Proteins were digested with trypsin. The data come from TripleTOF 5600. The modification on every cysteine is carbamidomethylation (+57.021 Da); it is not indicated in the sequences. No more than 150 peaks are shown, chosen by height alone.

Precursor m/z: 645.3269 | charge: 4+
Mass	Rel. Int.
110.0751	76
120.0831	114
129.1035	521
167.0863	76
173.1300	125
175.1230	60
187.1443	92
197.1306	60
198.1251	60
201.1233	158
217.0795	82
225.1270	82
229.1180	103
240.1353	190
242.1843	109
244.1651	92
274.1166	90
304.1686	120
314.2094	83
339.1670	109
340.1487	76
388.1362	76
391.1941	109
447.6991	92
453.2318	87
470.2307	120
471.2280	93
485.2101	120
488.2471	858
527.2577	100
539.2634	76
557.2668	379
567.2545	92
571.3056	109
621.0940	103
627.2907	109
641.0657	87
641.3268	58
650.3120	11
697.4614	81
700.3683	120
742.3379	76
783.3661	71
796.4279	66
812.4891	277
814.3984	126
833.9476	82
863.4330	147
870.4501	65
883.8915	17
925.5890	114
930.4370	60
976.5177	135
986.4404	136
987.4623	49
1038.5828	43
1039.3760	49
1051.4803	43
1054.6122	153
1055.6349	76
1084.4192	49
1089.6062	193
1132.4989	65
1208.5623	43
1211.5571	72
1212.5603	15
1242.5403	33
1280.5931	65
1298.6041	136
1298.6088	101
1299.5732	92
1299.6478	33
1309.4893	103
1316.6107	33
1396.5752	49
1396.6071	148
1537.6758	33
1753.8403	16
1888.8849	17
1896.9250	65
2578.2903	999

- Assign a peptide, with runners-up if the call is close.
    KLTLQLDLEKPSQGDEKS[Phospho]PSER | 99%

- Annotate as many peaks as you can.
  242.1843 (b(2)); 391.1941 (y(3)); 470.2307 (y(4)-H2O); 471.2280 (y(4)-NH3); 488.2471 (y(4)); 557.2668 (y(5)-H3PO4); 641.0657 (p-NH3++++); 697.4614 (b(6)); 812.4891 (b(7)); 814.3984 (y(7)-H3PO4); 833.9476 (b(15)++); 883.8915 (y(15)++); 925.5890 (b(8)); 986.4404 (y(9)-H3PO4); 1054.6122 (b(9)); 1084.4192 (y(9)); 1298.6041 (y(12)-H3PO4); 1396.5752 (y(12)); 1896.9250 (y(17)-H3PO4); 2578.2903 (p)

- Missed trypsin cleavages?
  No cut occurred after K1 and K17, so the count is 2.

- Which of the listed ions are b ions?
  b2, b6, b7, b8, b9 and b15.

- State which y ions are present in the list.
  y3, y4, y9, y12 and y15.